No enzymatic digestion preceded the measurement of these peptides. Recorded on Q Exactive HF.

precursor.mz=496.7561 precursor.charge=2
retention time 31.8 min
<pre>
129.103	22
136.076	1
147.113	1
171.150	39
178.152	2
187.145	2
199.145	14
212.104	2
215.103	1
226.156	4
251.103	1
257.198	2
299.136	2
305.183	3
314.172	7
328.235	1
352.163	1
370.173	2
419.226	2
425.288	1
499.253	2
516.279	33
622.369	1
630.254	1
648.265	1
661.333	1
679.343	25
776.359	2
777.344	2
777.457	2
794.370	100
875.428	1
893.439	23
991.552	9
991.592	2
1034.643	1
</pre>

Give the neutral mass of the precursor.
991.498 Da, where the mass equals 2 times (m/z − 1.00728).

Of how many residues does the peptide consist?
The peptide is 9 residues long.

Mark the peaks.
129.103 → y1-H2O
136.076 → imm Y
147.113 → y1
171.150 → a2
199.145 → b2
212.104 → int PN
215.103 → int VD
299.136 → int PNS
305.183 → y3
314.172 → b3
370.173 → int PNSA
419.226 → y4
499.253 → y5-NH3
516.279 → y5
661.333 → y6-H2O
679.343 → y6
776.359 → y7-H2O
777.344 → y7-NH3
794.370 → y7
875.428 → y8-H2O
893.439 → y8

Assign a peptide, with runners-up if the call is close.
VVDYPNSAK
Posterior probability: 99%

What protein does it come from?
18S rRNA (guanine-N(7))-methyltransferase (BUD23, O43709), residues 188 to 196.